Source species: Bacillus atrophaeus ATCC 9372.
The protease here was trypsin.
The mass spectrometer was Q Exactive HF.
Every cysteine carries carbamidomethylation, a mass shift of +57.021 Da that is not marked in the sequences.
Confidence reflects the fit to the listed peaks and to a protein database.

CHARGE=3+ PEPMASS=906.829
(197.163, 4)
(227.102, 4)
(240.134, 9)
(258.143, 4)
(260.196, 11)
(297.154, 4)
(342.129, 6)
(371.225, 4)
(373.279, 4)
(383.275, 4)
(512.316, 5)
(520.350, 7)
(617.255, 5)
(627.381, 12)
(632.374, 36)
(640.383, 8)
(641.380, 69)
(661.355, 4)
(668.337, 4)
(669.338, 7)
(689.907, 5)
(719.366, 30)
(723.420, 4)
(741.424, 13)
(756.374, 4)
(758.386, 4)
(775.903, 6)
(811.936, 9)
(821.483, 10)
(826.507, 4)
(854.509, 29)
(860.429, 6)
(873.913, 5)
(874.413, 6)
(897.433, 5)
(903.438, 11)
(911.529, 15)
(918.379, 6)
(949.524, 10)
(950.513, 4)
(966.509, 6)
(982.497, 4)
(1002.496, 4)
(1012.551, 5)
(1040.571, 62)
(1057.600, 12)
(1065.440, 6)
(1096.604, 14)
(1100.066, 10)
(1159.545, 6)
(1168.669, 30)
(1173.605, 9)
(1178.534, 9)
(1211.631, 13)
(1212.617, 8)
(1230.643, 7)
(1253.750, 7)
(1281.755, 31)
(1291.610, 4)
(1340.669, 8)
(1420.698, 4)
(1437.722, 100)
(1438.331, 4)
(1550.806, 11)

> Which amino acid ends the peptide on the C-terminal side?
Lysine, symbol K.

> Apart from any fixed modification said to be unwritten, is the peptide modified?
No, none.

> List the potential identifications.
RIIEQTIGEKLPEDFQTAEFLLK, secure

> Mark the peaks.
| m/z | ion |
|---|---|
| 227.102 | int PE |
| 240.134 | int EK-H2O |
| 258.143 | int EK |
| 260.196 | y_2 |
| 342.129 | int PED |
| 373.279 | y_3 |
| 383.275 | b_3 |
| 512.316 | b_4 |
| 520.350 | y_4 |
| 617.255 | int PEDFQ |
| 640.383 | b_5 |
| 641.380 | b_11++ |
| 689.907 | b_12++ |
| 719.366 | y_12++ |
| 723.420 | b_6-H2O |
| 741.424 | b_6 |
| 775.903 | y_13++ |
| 811.936 | b_14++ |
| 821.483 | y_7 |
| 854.509 | b_7 |
| 911.529 | b_8 |
| 949.524 | y_8 |
| 1040.571 | b_9 |
| 1096.604 | y_9 |
| 1100.066 | b_19++ |
| 1168.669 | b_10 |
| 1173.605 | b_20++ |
| 1211.631 | y_10 |
| 1253.750 | a_11 |
| 1281.755 | b_11 |
| 1340.669 | y_11 |
| 1420.698 | y_12-NH3 |
| 1437.722 | y_12 |
| 1550.806 | y_13 |

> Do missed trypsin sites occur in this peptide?
Yes: after R1 and K10 (2 in all).

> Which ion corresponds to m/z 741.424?
mz=741.424; ion=b_6; description=the first 6 residues (RIIEQT), charge 1+

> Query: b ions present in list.
b3, b4, b5, b6, b7, b8, b9, b10, b11, b12, b14, b19 and b20.